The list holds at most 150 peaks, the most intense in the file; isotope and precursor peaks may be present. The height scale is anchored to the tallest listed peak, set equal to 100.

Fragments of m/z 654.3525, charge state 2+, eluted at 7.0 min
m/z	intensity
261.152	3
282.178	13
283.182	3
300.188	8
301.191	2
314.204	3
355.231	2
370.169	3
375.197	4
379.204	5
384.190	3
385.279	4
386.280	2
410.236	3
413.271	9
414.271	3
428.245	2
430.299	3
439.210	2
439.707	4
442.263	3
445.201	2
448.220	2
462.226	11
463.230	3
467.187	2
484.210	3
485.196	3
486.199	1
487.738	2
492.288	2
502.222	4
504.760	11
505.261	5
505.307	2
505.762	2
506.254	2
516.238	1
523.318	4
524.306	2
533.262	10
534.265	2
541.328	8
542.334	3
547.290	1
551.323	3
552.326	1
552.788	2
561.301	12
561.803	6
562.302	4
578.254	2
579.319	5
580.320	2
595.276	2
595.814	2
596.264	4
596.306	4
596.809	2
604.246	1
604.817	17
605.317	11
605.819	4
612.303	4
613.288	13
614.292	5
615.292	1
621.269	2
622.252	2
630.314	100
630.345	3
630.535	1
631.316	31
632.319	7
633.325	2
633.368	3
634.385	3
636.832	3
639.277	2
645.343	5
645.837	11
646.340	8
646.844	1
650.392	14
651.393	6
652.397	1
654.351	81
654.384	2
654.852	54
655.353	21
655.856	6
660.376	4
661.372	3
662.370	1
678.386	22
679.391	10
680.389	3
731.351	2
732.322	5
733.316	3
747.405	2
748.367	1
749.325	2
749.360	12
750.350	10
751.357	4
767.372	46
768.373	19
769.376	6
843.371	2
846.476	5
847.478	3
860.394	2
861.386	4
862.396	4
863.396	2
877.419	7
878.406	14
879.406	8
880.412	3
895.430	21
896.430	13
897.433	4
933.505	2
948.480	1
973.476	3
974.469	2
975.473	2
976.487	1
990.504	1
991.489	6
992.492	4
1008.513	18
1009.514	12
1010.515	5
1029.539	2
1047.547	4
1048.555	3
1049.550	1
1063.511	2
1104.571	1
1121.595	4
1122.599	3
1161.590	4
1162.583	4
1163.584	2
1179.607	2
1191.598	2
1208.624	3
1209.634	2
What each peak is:
261.152	y2
375.197	y3
462.226	y4
533.262	y5
630.314	y6
767.372	y7
384.190	y7²⁺
895.430	y8
448.220	y8²⁺
1008.513	y9
504.760	y9²⁺
1121.595	y10
561.301	y10²⁺
1208.624	y11
604.817	y11²⁺
300.188	b3
413.271	b4
541.328	b5
678.386	b6
846.476	b8
933.505	b9
1047.547	b10
1161.590	b11
445.201	y4-NH3
516.238	y5-NH3
612.303	y6-H2O
613.288	y6-NH3
749.360	y7-H2O
750.350	y7-NH3
877.419	y8-H2O
878.406	y8-NH3
439.210	y8-H2O²⁺
439.707	y8-NH3²⁺
990.504	y9-H2O
991.489	y9-NH3
1104.571	y10-NH3
552.788	y10-NH3²⁺
1191.598	y11-NH3
595.814	y11-H2O²⁺
596.306	y11-NH3²⁺
282.178	b3-H2O
523.318	b5-H2O
524.306	b5-NH3
660.376	b6-H2O
1029.539	b10-H2O
385.279	a4
650.392	a6
645.343	precursor-H2O²⁺
645.837	precursor-NH3²⁺
654.351	precursor²⁺
314.204	SIL internal
355.231	ILQ internal
370.169	PASN internal
379.204	LQH internal
442.263	SILQ internal
484.210	PASNN internal
492.288	ILQH internal
283.182	b3-H2O iso1
301.191	b3 iso1
386.280	a4 iso1
414.271	b4 iso1
463.230	y4 iso1
505.261	y9²⁺ iso1
505.762	y9²⁺ iso2
534.265	y5 iso1
542.334	b5 iso1
561.803	y10²⁺ iso1
562.302	y10²⁺ iso2
596.809	y11-NH3²⁺ iso1
605.317	y11²⁺ iso1
605.819	y11²⁺ iso2
614.292	y6-NH3 iso1
615.292	y6-NH3 iso2
631.316	y6 iso1
632.319	y6 iso2
633.325	y6 iso3
646.340	precursor-NH3²⁺ iso1
646.844	precursor-NH3²⁺ iso2
651.393	a6 iso1
652.397	a6 iso2
654.852	precursor²⁺ iso1
655.353	precursor²⁺ iso2
655.856	precursor²⁺ iso3
679.391	b6 iso1
680.389	b6 iso2
751.357	y7-NH3 iso1
768.373	y7 iso1
769.376	y7 iso2
847.478	b8 iso1
879.406	y8-NH3 iso1
880.412	y8-NH3 iso2
896.430	y8 iso1
897.433	y8 iso2
992.492	y9-NH3 iso1
1009.514	y9 iso1
1010.515	y9 iso2
1048.555	b10 iso1
1049.550	b10 iso2
1122.599	y10 iso1
1162.583	b11 iso1
1163.584	b11 iso2
1209.634	y11 iso1
Interpretation: VSILQHPASNNK, probability 99%
Mods: none | Theoretical neutral mass: 1306.6993 Da | Precursor mass error: -6.8 ppm | Share of listed intensity explained: 89% | Cleavages seen: 11 of 11 | Observed mass: 1306.690 Da | Residues whose order the peaks leave open: none

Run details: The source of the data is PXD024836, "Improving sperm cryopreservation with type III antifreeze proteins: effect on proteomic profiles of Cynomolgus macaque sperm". Recorded for this sample: organism: Macaca fascicularis; material: sperm. Cleavage enzyme: trypsin. MS/MS acquired on timsTOF Pro.